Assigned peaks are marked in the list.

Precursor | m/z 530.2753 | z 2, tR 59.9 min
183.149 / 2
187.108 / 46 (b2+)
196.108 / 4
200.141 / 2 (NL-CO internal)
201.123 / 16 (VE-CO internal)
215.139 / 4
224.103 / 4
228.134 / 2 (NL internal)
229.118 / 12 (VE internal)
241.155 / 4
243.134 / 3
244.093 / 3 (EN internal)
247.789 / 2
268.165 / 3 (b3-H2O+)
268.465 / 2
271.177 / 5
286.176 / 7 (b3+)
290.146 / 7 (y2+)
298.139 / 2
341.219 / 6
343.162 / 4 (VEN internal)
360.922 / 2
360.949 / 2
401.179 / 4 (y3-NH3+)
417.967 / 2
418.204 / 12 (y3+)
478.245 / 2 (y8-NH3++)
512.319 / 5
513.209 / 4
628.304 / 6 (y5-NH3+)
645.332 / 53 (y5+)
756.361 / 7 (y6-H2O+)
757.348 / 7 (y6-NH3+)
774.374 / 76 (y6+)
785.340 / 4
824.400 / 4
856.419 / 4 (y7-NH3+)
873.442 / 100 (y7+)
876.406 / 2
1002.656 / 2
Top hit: SVVENLQDR
Match probability: 0.99
Formula: C43H74N14O17; Theoretical neutral mass: 1058.5356 Da; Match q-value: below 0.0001; Protein match: Transcriptional regulator, ArsR family (CT0646, Q8KEP0); Location: 108-116; Measured neutral mass: 1058.536 Da; Residues the ladder does not order: S1-V2, N5-L6, D8-R9

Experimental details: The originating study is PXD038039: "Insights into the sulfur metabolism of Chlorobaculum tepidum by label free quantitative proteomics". The sample was taken from Chlorobaculum tepidum TLS. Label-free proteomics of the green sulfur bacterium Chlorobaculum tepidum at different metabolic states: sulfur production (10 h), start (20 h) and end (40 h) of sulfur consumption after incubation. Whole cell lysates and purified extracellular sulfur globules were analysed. The sample: material: whole cell lysate; time: 40 hours post incubation. Enzyme: trypsin. Fragmentation mode: HCD.